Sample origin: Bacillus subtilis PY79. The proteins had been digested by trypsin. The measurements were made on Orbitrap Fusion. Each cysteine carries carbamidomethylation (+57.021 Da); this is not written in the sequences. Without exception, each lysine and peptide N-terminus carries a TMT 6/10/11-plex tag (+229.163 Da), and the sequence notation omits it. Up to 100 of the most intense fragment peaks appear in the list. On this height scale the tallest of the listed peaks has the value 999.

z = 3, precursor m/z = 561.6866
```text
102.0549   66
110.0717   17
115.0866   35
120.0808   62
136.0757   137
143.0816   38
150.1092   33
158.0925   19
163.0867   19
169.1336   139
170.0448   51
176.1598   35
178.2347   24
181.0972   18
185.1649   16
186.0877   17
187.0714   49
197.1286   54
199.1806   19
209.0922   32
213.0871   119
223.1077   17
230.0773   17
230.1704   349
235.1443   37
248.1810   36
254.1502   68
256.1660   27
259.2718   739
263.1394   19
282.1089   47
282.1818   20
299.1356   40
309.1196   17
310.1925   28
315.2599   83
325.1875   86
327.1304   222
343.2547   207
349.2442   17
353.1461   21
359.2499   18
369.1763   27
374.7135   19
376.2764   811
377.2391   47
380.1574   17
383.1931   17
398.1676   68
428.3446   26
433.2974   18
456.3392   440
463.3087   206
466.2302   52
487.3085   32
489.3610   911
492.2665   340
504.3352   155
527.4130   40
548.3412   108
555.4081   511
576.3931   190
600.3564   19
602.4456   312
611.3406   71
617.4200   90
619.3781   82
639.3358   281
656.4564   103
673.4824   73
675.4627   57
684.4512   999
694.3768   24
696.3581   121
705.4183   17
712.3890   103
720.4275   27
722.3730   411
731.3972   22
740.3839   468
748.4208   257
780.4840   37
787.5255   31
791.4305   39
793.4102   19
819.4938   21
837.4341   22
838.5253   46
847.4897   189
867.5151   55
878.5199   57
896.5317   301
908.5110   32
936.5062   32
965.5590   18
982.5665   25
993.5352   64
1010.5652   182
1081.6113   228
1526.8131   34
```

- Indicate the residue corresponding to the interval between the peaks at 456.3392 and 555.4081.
  Difference 99.0689, in line with valine (V) (residue mass 99.0684).

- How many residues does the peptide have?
  The peptide is 11 residues long.

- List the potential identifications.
  ILVEPDNALLK - secure, 99%

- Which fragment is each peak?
  * 102.0549 = imm(E)
* 158.0925 = int(NA-CO)
* 186.0877 = int(NA)
* 213.0871 = int(PD)
* 230.0773 = int(DN)
* 230.1704 = cleaved tag
* 315.2599 = a1
* 327.1304 = int(PDN)
* 343.2547 = b1
* 359.2499 = y1-NH3
* 376.2764 = y1
* 398.1676 = int(PDNA)
* 428.3446 = a2
* 456.3392 = b2
* 489.3610 = y2
* 527.4130 = a3
* 555.4081 = b3
* 602.4456 = y3
* 656.4564 = y4-NH3
* 673.4824 = y4
* 684.4512 = b4
* 787.5255 = y5
* 878.5199 = b6-H2O
* 896.5317 = b6
* 1010.5652 = b7
* 1081.6113 = b8